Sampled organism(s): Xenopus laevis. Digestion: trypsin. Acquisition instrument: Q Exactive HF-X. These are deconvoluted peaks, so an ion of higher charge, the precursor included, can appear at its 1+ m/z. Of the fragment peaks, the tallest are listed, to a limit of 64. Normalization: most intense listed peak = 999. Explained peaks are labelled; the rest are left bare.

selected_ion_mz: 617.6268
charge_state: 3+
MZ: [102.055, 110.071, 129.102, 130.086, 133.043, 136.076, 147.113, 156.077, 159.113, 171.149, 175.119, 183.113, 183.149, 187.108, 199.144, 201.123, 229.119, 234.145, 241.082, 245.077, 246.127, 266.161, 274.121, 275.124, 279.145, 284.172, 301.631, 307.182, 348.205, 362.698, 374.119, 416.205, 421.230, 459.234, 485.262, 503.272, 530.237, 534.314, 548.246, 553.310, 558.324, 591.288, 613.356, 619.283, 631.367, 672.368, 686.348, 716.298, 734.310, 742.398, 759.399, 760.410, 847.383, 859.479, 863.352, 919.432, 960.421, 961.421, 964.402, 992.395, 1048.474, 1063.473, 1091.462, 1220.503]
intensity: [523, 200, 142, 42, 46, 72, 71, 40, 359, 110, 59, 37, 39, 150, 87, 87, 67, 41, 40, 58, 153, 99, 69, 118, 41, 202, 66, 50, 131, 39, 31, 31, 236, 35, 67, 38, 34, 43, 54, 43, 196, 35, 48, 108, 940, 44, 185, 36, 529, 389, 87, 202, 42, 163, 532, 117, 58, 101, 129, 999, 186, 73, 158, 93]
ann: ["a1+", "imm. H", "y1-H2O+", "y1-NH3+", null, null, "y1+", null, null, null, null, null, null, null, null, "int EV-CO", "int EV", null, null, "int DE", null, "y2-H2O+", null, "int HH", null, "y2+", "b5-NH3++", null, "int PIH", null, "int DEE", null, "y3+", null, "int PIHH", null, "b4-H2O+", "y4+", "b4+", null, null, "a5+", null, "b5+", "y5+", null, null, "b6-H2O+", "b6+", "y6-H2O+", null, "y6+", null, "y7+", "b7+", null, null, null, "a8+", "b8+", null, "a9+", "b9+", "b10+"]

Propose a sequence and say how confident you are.
ERDFADEEVEPIHHK
Certainty: high

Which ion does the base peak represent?
The peak at m/z 992.395 comes from b8+, that is, the first 8 residues (ERDFADEE), charge 1+.

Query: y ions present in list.
y1, y2, y3, y4, y5, y6 and y7.

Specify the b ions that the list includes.
b4, b5, b6, b7, b8, b9 and b10.